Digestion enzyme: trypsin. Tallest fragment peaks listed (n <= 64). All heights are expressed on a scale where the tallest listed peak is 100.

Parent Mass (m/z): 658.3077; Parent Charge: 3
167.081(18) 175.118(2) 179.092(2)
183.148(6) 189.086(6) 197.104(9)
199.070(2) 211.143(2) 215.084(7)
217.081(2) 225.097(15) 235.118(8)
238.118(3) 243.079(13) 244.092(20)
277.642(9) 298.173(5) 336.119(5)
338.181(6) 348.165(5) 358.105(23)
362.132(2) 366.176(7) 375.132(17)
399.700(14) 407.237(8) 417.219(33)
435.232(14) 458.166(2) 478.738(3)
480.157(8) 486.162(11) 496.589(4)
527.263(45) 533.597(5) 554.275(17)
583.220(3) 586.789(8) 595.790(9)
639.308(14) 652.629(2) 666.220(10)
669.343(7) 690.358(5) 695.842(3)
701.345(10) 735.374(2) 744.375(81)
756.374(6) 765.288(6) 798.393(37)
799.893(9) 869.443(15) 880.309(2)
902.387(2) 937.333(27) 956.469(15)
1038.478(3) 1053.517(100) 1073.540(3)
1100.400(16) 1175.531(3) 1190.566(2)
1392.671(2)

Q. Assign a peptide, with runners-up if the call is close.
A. [Gln->pyro-Glu]-QMDQPLSHPSAPFHGNAR - very strong

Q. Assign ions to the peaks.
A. 175.118 [y1] | 417.219 [y4] | 554.275 [y5] | 277.642 [y5(2+)] | 701.345 [y6] | 798.393 [y7] | 399.700 [y7(2+)] | 869.443 [y8] | 956.469 [y9] | 478.738 [y9(2+)] | 1053.517 [y10] | 527.263 [y10(2+)] | 1190.566 [y11] | 595.790 [y11(2+)] | 639.308 [y12(2+)] | 695.842 [y13(2+)] | 744.375 [y14(2+)] | 243.079 [b2] | 358.105 [b3] | 486.162 [b4] | 583.220 [b5] | 1175.531 [b11] | 586.789 [y11-18(2+)] | 735.374 [y14-18(2+)] | 799.893 [y15-17(2+)] | 902.387 [b8-18] | 215.084 [a2] | 458.166 [a4] | 652.629 [parent-17(3+)] | 183.148 [PL-28 internal] | 197.104 [SH-28 internal] | 211.143 [PL internal] | 225.097 [SH internal] | 235.118 [HP internal] | 244.092 [DQ internal] | 298.173 [PLS internal] | 338.181 [LSH internal] | 375.132 [MDQ internal] | 435.232 [PLSH internal]

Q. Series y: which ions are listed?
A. y1, y4, y5, y6, y7, y8, y9, y10, y11, y12, y13 and y14.

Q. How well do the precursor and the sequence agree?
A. Computed m/z 658.3076, giving +0.1 ppm error.

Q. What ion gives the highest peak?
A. m/z 1053.517 corresponds to y10, i.e. the last 10 residues (PSAPFHGNAR), charge 1+.

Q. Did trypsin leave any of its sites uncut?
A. No.